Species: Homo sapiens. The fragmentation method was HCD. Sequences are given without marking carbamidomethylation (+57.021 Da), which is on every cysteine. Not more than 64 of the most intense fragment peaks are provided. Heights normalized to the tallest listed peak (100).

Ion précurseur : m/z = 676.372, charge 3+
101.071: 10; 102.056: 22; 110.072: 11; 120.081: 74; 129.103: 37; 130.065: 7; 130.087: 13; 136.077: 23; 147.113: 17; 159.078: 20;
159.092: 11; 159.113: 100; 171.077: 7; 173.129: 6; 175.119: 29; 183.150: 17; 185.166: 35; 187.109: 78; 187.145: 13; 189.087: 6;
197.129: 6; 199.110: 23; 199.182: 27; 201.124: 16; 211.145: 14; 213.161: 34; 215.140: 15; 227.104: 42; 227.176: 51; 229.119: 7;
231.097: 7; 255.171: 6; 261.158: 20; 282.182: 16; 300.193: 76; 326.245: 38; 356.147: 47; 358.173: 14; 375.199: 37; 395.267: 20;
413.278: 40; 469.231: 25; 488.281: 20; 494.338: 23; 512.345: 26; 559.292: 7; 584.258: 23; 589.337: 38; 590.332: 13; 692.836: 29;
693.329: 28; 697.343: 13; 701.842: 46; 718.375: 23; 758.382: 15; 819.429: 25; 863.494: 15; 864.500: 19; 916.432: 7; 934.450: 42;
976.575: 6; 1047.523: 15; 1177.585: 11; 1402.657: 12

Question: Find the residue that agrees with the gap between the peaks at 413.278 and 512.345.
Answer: The difference is 99.067, which corresponds to valine (V), residue mass 99.068.

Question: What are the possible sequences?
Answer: SVLLVLPEELDTETINNK
Posterior probability: 0.99

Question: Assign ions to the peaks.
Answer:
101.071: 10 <n/a>; 102.056: 22 <E immonium>; 110.072: 11 <n/a>; 120.081: 74 <n/a>; 129.103: 37 <y1-H2O>; 130.065: 7 <n/a>; 130.087: 13 <y1-NH3>; 136.077: 23 <n/a>; 147.113: 17 <y1>; 159.078: 20 <n/a>;
159.092: 11 <n/a>; 159.113: 100 <a2>; 171.077: 7 <n/a>; 173.129: 6 <n/a>; 175.119: 29 <n/a>; 183.150: 17 <internal LP-CO>; 185.166: 35 <internal VL-CO>; 187.109: 78 <b2>; 187.145: 13 <internal TI-CO>; 189.087: 6 <n/a>;
197.129: 6 <internal TI-H2O>; 199.110: 23 <internal PE-CO>; 199.182: 27 <internal LL-CO>; 201.124: 16 <internal LD-CO>; 211.145: 14 <internal LP>; 213.161: 34 <internal VL>; 215.140: 15 <internal TI>; 227.104: 42 <internal PE>; 227.176: 51 <internal LL>; 229.119: 7 <internal LD>;
231.097: 7 <internal TE>; 255.171: 6 <n/a>; 261.158: 20 <y2>; 282.182: 16 <b3-H2O>; 300.193: 76 <b3>; 326.245: 38 <internal VLL>; 356.147: 47 <internal PEE>; 358.173: 14 <y3-NH3>; 375.199: 37 <y3>; 395.267: 20 <b4-H2O>;
413.278: 40 <b4>; 469.231: 25 <internal LPEE>; 488.281: 20 <y4>; 494.338: 23 <b5-H2O>; 512.345: 26 <b5>; 559.292: 7 <n/a>; 584.258: 23 <internal PEELD>; 589.337: 38 <y5>; 590.332: 13 <n/a>; 692.836: 29 <y12-H2O^2+>;
693.329: 28 <y12-NH3^2+>; 697.343: 13 <n/a>; 701.842: 46 <y12^2+>; 718.375: 23 <y6>; 758.382: 15 <y13^2+>; 819.429: 25 <y7>; 863.494: 15 <n/a>; 864.500: 19 <n/a>; 916.432: 7 <y8-H2O>; 934.450: 42 <y8>;
976.575: 6 <n/a>; 1047.523: 15 <y9>; 1177.585: 11 <n/a>; 1402.657: 12 <y12>